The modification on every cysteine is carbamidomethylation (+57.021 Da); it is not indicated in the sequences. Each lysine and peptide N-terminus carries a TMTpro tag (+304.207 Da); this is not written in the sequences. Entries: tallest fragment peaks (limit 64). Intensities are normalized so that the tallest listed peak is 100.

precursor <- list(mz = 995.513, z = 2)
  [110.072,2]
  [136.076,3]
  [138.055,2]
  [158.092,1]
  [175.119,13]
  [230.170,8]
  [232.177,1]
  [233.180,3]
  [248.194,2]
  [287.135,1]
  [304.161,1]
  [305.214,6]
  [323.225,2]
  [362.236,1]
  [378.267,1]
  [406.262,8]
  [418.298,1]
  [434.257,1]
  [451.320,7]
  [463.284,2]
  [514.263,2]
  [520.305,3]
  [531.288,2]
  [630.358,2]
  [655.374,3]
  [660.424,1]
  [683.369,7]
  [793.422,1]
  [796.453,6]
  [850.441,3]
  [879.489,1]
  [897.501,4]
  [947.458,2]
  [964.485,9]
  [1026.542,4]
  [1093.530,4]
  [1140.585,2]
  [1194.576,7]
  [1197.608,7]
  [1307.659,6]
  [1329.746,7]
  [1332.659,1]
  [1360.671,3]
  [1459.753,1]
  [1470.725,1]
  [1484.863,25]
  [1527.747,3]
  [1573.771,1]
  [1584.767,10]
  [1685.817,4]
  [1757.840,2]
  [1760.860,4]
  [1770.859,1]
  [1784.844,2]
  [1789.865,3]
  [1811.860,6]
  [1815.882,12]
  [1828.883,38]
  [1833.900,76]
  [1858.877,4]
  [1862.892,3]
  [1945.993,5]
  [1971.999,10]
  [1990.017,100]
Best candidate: TGGYLTENGYVNLER, probability 99%
Modifications: only the fixed ones
Molecular formula: C81[13C]7H137N21[15N]2O29
Calculated monoisotopic mass: 1989.0128 Da
Cleavages seen: 14 of 14
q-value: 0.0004
From protein: 5'-3' exoribonuclease (XRN2, A0A9F2QTN4)
Taxon: Python bivittatus
Peaks accounted for:
* 136.076 = Y immonium
* 158.092 = y1-NH3
* 175.119 = y1
* 287.135 = y2-NH3
* 304.161 = y2
* 305.214 = intact tag
* 378.267 = a1
* 406.262 = b1
* 463.284 = b2
* 514.263 = y4-NH3
* 520.305 = b3
* 531.288 = y4
* 630.358 = y5
* 655.374 = a4
* 683.369 = b4
* 793.422 = y6
* 796.453 = b5
* 850.441 = y7
* 879.489 = b6-H2O
* 897.501 = b6
* 947.458 = y8-NH3
* 964.485 = y8
* 1026.542 = b7
* 1093.530 = y9
* 1140.585 = b8
* 1194.576 = y10
* 1197.608 = b9
* 1307.659 = y11
* 1360.671 = b10
* 1470.725 = y12
* 1527.747 = y13
* 1573.771 = b12
* 1584.767 = y14
* 1990.017 = prec

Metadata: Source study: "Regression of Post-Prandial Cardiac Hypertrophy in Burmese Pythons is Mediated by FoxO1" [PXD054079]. The sample is from Python bivittatus. Proteolysis was carried out with trypsin. Analysis was carried out on Q Exactive HF-X. These are deconvoluted peaks, so an ion of higher charge, the precursor included, can appear at its 1+ m/z.